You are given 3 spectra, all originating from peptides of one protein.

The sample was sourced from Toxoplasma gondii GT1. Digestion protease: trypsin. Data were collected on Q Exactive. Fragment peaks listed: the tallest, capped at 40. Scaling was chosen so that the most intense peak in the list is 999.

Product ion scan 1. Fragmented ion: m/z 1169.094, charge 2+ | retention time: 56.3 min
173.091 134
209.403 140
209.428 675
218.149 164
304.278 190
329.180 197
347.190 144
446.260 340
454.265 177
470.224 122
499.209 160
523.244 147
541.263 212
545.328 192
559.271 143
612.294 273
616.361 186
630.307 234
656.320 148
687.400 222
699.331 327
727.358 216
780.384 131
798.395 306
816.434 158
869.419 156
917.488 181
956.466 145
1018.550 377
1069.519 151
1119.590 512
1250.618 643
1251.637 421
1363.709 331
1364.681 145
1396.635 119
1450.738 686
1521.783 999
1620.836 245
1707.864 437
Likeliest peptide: TALSDAASVASLMTTTEAAVVEAK (confident)
Fragment matches:
173.091 134 b2
209.403 140 unknown
209.428 675 unknown
218.149 164 y2
304.278 190 unknown
329.180 197 y3-H2O
347.190 144 y3
446.260 340 y4
454.265 177 unknown
470.224 122 b5-H2O
499.209 160 unknown
523.244 147 unknown
541.263 212 b6-H2O
545.328 192 y5
559.271 143 b6
612.294 273 b7-H2O
616.361 186 y6
630.307 234 b7
656.320 148 unknown
687.400 222 y7
699.331 327 b8-H2O
727.358 216 unknown
780.384 131 unknown
798.395 306 b9-H2O
816.434 158 y8
869.419 156 b10-H2O
917.488 181 y9
956.466 145 b11-H2O
1018.550 377 y10
1069.519 151 unknown
1119.590 512 y11
1250.618 643 y12
1251.637 421 unknown
1363.709 331 y13
1364.681 145 unknown
1396.635 119 unknown
1450.738 686 y14
1521.783 999 y15
1620.836 245 y16
1707.864 437 y17

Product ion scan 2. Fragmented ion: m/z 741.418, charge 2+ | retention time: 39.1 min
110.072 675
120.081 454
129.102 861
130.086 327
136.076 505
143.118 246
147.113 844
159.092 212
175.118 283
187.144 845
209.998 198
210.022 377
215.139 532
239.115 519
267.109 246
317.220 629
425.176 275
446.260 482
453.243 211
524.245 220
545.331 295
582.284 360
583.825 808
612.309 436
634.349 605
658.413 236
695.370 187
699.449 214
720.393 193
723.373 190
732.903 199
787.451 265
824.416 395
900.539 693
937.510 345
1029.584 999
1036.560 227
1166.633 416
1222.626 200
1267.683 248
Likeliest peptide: TLTHELELVEGLK (confident)
Fragment matches:
110.072 675 immonium H
120.081 454 unknown
129.102 861 y1-H2O
130.086 327 y1-NH3
136.076 505 unknown
143.118 246 unknown
147.113 844 y1
159.092 212 unknown
175.118 283 unknown
187.144 845 a2
209.998 198 unknown
210.022 377 unknown
215.139 532 b2
239.115 519 TH internal
267.109 246 HE internal
317.220 629 y3
425.176 275 unknown
446.260 482 y4
453.243 211 b4
524.245 220 unknown
545.331 295 y5
582.284 360 b5
583.825 808 y10 2+
612.309 436 unknown
634.349 605 y11 2+
658.413 236 y6
695.370 187 b6
699.449 214 unknown
720.393 193 unknown
723.373 190 unknown
732.903 199 parent-NH3 2+
787.451 265 y7
824.416 395 b7
900.539 693 y8
937.510 345 b8
1029.584 999 y9
1036.560 227 b9
1166.633 416 y10
1222.626 200 b11
1267.683 248 y11

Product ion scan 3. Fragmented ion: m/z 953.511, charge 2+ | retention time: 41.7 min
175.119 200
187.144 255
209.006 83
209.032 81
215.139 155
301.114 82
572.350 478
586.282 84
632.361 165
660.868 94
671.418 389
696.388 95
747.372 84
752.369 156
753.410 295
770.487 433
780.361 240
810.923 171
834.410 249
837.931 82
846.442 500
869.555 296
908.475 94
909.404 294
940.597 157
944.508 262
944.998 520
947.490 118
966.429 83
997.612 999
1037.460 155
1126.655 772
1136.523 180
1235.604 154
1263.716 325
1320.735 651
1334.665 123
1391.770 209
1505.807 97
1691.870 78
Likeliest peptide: TIADNAGHEGAVVVGNLLR (confident)
Fragment matches:
175.119 200 y1
187.144 255 a2
209.006 83 unknown
209.032 81 unknown
215.139 155 b2
301.114 82 ADN internal
572.350 478 y5
586.282 84 b6
632.361 165 y12 2+
660.868 94 y13 2+
671.418 389 y6
696.388 95 y14 2+
747.372 84 unknown
752.369 156 a8
753.410 295 y15 2+
770.487 433 y7
780.361 240 b8
810.923 171 y16 2+
834.410 249 unknown
837.931 82 y17-NH3 2+
846.442 500 y17 2+
869.555 296 y8
908.475 94 unknown
909.404 294 b9
940.597 157 y9
944.508 262 parent-H2O 2+
944.998 520 parent-NH3 2+
947.490 118 unknown
966.429 83 b10
997.612 999 y10
1037.460 155 b11
1126.655 772 y11
1136.523 180 b12
1235.604 154 b13
1263.716 325 y12
1320.735 651 y13
1334.665 123 b14
1391.770 209 y14
1505.807 97 y15
1691.870 78 y17

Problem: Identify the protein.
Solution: Heat shock protein HSP60 (TGGT1_247550, A0A125YNH1).

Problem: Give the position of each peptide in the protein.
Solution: TLTHELELVEGLK (204-216), TIADNAGHEGAVVVGNLLR (477-495), TALSDAASVASLMTTTEAAVVEAK (527-550).

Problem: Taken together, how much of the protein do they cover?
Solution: Residue count: 56 covered of 575 total (10%).